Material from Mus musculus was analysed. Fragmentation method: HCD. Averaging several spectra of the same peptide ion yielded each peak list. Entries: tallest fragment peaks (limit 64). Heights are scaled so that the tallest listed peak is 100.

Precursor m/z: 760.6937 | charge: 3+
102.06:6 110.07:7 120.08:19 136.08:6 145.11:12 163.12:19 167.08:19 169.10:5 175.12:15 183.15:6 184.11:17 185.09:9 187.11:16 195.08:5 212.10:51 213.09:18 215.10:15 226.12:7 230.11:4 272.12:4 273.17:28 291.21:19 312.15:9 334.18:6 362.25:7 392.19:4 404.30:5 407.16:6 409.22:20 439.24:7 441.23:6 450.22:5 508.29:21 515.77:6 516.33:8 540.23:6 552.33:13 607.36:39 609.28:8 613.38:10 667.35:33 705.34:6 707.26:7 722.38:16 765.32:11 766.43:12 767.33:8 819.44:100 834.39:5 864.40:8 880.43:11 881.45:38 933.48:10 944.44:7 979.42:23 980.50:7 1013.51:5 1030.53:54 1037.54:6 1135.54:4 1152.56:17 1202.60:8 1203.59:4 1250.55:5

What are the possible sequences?
(itraq4)-QPS(ph)LDVDVGDPNPDVVSFR
How sure: 0.99

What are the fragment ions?
175.12,y1
409.22,y3
508.29,y4
607.36,y5
722.38,y6
819.44,y7
933.48,y8
1030.53,y9
515.77,y9^2+
273.17,b1
864.40,b6
979.42,b7
1250.55,b10
392.19,y3-NH3
1013.51,y9-NH3
439.24,b3-H3PO4
552.33,b4-H3PO4
667.35,b5-H3PO4
881.45,b7-H3PO4
1037.54,b9-H3PO4
1152.56,b10-H3PO4
169.10,int VS-H2O
184.11,int PN-CO
185.09,int DP-CO
187.11,int VS
212.10,int PN
213.09,int DP
215.10,int DV
272.12,int DVG
312.15,int PDV
334.18,int VSF
707.26,int PS(ph)LDVD
120.08,immonium F
145.11,tag ion

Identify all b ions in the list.
b1, b6, b7 and b10.